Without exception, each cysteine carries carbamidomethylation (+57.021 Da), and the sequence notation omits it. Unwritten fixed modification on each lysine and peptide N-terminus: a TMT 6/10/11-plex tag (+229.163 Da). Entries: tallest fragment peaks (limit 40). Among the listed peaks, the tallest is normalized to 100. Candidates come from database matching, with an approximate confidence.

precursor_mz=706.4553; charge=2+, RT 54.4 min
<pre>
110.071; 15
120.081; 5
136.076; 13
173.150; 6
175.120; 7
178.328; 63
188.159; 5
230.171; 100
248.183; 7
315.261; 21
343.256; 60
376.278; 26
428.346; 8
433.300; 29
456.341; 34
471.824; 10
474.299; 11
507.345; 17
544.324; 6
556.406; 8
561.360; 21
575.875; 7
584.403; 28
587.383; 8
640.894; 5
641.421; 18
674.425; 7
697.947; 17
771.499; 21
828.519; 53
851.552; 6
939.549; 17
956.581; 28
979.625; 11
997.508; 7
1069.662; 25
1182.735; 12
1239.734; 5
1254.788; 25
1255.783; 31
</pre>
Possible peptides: {"LIQGPLQGK": "99%"}
Formula: C59[13C]8H116N14[15N]2O16
Share of listed intensity explained: 66%
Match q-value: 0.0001
Source protein: Probable E3 ubiquitin-protein ligase HERC1 (HERC1, Q15751)
Observed mass: 1410.896 Da
Marked peaks: tag ion at 230.171, a1 at 315.261, b1 at 343.256, y1 at 376.278, a2 at 428.346, y2 at 433.300, b2 at 456.341, a3 at 556.406, y3 at 561.360, b3 at 584.403, b4 at 641.421, parent-NH3²⁺ at 697.947, y5 at 771.499, y6 at 828.519, b6 at 851.552, y7-NH3 at 939.549, y7 at 956.581, b7 at 979.625, y8 at 1069.662

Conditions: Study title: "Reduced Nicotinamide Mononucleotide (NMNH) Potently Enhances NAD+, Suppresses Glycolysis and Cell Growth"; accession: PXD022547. The sample is from Homo sapiens. Sample conditions: material: cultured cells. The proteins were cleaved with trypsin. Peptides were fragmented with HCD and the spectra were recorded on Orbitrap Fusion Lumos.